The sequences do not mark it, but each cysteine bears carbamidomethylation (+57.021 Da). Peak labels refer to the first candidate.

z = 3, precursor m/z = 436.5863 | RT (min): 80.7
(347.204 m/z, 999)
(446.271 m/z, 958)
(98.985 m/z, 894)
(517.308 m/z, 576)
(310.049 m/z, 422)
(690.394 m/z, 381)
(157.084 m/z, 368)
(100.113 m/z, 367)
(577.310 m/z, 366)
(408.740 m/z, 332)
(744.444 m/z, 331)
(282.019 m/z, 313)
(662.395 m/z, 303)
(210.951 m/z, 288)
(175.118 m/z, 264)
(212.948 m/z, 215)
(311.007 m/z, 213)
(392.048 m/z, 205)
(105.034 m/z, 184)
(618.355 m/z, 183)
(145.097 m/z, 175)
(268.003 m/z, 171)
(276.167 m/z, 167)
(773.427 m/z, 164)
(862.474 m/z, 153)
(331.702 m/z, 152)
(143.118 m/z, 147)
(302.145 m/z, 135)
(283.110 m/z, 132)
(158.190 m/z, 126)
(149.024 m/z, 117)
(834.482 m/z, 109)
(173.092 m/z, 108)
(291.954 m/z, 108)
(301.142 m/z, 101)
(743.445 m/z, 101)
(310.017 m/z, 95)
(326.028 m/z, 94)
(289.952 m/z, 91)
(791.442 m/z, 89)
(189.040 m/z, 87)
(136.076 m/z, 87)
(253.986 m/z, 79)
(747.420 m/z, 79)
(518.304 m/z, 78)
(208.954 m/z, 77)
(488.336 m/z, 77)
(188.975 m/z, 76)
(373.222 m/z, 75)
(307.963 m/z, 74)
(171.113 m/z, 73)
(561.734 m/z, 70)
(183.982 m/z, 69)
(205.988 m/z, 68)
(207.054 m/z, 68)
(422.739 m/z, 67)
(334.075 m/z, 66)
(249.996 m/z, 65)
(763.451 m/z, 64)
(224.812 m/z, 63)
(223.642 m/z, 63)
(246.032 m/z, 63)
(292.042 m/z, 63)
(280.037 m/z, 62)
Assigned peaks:
175.12 → y1
276.17 → y2
347.20 → y3
446.27 → y4
223.64 → y4^2+
517.31 → y5
618.36 → y6
577.31 → b5
690.39 → b6
791.44 → b7
862.47 → b8
773.43 → b7-18
422.74 → b8-18^2+
662.40 → a6
763.45 → a7
834.48 → a8
136.08 → Imm-Y
First choice: YRISGLTAVATR, almost certain, 99%
Mods: none
Formula: C57H98N18O17
Calculated monoisotopic mass: 1306.7357 Da
Share of listed intensity explained: 40%
Measured neutral mass: 1306.737 Da

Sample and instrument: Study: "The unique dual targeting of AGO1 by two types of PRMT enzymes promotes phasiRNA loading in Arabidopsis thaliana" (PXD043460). In terms of species, the sample is from Arabidopsis thaliana. Sample conditions: extract: in-gel trypsin digest. Enzyme: trypsin. Instrument: Q Exactive.